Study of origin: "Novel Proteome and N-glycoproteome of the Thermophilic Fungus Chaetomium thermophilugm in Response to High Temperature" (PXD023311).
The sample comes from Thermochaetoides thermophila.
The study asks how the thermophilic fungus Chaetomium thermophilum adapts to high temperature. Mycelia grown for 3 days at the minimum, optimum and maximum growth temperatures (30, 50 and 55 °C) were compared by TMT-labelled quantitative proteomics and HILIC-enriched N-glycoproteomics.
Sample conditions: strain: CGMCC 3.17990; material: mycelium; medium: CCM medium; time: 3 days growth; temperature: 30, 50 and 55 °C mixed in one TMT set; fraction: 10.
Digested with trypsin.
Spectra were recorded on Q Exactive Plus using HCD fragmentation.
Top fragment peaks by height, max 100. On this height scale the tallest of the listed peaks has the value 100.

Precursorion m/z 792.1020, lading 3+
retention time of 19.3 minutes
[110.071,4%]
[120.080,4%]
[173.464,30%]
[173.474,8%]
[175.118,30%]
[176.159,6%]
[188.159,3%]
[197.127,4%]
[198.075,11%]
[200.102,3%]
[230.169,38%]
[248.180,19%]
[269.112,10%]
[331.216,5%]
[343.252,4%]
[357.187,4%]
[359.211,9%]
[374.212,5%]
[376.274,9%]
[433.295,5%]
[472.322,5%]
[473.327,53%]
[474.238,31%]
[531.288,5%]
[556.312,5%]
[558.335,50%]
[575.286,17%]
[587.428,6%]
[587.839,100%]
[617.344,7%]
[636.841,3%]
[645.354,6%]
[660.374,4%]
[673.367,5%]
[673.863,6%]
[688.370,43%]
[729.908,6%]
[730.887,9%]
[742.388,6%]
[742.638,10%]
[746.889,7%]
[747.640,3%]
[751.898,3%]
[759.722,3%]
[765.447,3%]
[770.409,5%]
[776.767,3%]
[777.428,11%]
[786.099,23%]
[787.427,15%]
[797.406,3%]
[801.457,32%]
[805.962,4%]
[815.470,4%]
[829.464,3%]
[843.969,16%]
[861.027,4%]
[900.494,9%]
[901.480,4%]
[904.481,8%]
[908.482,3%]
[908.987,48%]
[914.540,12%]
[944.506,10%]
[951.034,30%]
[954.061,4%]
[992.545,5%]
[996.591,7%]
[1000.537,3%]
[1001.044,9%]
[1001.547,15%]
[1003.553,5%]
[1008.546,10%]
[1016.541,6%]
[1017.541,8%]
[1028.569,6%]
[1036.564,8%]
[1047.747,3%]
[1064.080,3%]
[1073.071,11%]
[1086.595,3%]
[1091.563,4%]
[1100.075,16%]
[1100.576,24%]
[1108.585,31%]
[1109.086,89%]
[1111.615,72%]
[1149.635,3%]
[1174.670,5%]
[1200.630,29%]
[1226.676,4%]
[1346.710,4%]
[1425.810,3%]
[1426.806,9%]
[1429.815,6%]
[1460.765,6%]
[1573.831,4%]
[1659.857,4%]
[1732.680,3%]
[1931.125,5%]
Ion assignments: 175.118 [y1]; 374.212 [y3]; 558.335 [y5]; 673.367 [y6]; 1174.670 [y9]; 587.839 [y9²⁺]; 645.354 [y10²⁺]; 1346.710 [y11]; 673.863 [y11²⁺]; 1460.765 [y12]; 730.887 [y12²⁺]; 1573.831 [y13]; 787.427 [y13²⁺]; 843.969 [y14²⁺]; 951.034 [y16²⁺]; 1008.546 [y17²⁺]; 359.211 [b1]; 474.238 [b2]; 575.286 [b3]; 688.370 [b4]; 801.457 [b5]; 914.540 [b6]; 1028.569 [b7]; 1200.630 [b9]; 908.987 [b13²⁺]; 944.506 [b14²⁺]; 1001.044 [b15²⁺]; 1036.564 [b16²⁺]; 357.187 [y3-NH3]; 636.841 [y10-NH3²⁺]; 331.216 [a1]; 660.374 [a4]; 786.099 [precursor-H2O³⁺]; 200.102 [AQ internal]; 617.344 [DGSK(tmt) internal]; 230.169 [tag ion]; 1001.547 [b15²⁺ 13C]
Candidates:
1. (tmt)-EDTIILNGDGSK(tmt)DAIAQR (secure, 99%)
Error: -2.7 ppm | Explained intensity: 51% | Backbone bonds with an ion: 15 of 17 | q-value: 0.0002 | Protein match: Mitochondrial heat shock protein 60-like protein (CTHT_0006080, G0RYB3) | Protein positions: 354-371 | Measured neutral mass: 2373.284 Da | Order taken from the database: G10-K12